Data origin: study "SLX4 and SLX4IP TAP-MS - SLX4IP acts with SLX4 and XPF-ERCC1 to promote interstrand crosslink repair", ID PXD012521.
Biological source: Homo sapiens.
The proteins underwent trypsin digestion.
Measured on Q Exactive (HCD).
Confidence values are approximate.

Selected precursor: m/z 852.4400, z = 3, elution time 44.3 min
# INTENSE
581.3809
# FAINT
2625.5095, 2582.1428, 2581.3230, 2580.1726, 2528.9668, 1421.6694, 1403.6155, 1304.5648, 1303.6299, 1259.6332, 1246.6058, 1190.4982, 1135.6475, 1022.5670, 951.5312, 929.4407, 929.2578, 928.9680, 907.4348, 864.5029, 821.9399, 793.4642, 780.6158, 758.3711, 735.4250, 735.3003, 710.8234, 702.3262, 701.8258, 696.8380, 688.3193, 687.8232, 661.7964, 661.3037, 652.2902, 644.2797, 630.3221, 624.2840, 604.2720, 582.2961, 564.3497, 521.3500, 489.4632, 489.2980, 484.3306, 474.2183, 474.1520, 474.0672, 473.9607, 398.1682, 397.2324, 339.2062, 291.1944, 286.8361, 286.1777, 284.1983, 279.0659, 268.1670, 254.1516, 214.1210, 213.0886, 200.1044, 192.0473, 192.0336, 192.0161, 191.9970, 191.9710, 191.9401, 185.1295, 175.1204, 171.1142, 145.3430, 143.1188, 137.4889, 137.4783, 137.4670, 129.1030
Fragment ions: 581.3809 -> y5, 652.2902 -> b14-18^2, 793.4642 -> y7, 951.5312 -> y9, 1022.5670 -> y10, 661.3037 -> b14^2, 702.3262 -> b15-17^2, 175.1204 -> y1, 701.8258 -> b15-18^2, 397.2324 -> y7^2, 291.1944 -> y5^2, 1135.6475 -> y11, 1304.5648 -> b14-17, 710.8234 -> b15^2, 200.1044 -> b2, 1403.6155 -> b15-17, 564.3497 -> y5-17, 284.1983 -> VLA internal, 758.3711 -> b16-18^2, 624.2840 -> b13-17^2, 864.5029 -> y8, 398.1682 -> b4-18, 185.1295 -> LA internal, 907.4348 -> b9, 213.0886 -> PD internal, 1190.4982 -> b12-17, 484.3306 -> y4, 604.2720 -> b12^2, 214.1210 -> VN internal
Top hit: QASEPAHSVNGEGGVLASAPDPPVLR
Confidence in the match: 90%
Modified residues: none | Calculated mass: 2554.2776 Da | Matched intensity: 62% | Cleavages seen: 12 of 25 | Protein: Structure-specific endonuclease subunit SLX4 (SLX4, Q8IY92) | Taxon: Homo sapiens | Measured neutral mass: 2554.298 Da | Specificity: one end was not made by the enzyme | Order not shown by the fragments: Q1-A2, S3-V9, N10-E12, P20-D21, P23-L25